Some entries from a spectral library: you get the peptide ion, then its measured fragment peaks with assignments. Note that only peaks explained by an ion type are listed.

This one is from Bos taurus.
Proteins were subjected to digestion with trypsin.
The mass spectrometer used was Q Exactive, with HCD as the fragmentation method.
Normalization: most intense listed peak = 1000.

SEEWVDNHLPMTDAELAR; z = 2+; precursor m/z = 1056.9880
{175.118, 81} <y1>
{346.122, 84} <b3>
{532.202, 52} <b4>
{559.316, 158} <y5>
{631.269, 77} <b5>
{791.376, 121} <y14^2>
{884.421, 91} <y15^2>
{948.943, 70} <y16^2>
{969.401, 72} <a8>
{997.389, 189} <b8>
{1003.489, 1000} <y9>
{1048.479, 335} <p-NH3^2>
{1082.479, 96} <a9>
{1110.481, 395} <b9>
{1116.579, 233} <y10>
{1253.615, 89} <y11>
{1581.737, 67} <y14>
Match probability: 99%

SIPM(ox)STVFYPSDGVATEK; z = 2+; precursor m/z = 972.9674
{147.113, 24} <y1>
{173.129, 68} <a2>
{201.124, 18} <b2>
{217.100, 16} <int. PM(ox)-CO>
{245.095, 340} <int. PM(ox)>
{276.156, 25} <y2>
{314.116, 40} <int. PM(ox)S-H2O>
{332.127, 187} <int. PM(ox)S>
{377.202, 67} <y3>
{427.202, 17} <b4-H2O>
{430.230, 18} <y4-H2O>
{433.174, 109} <int. PM(ox)ST>
{448.239, 101} <y4>
{468.246, 31} <b5-CH4SO>
{504.248, 50} <a5>
{514.233, 180} <b5-H2O>
{527.246, 19} <int. PSDGVA>
{532.243, 170} <b5>
{604.330, 173} <y6>
{679.312, 108} <int. PM(ox)STVF>
{714.346, 29} <b7-H2O>
{719.360, 26} <y7>
{840.909, 178} <y16-CH4SO^2>
{861.415, 24} <b8-H2O>
{863.902, 101} <y16-H2O^2>
{872.909, 1000} <y16^2>
{885.434, 32} <y9-H2O>
{903.441, 881} <y9>
{1048.485, 18} <y10-H2O>
{1066.506, 398} <y10>
{1213.574, 624} <y11>
{1312.644, 185} <y12>
{1413.690, 82} <y13>
{1500.727, 180} <y14>
{1647.760, 16} <y15>
{1744.819, 26} <y16>
Match probability: 99%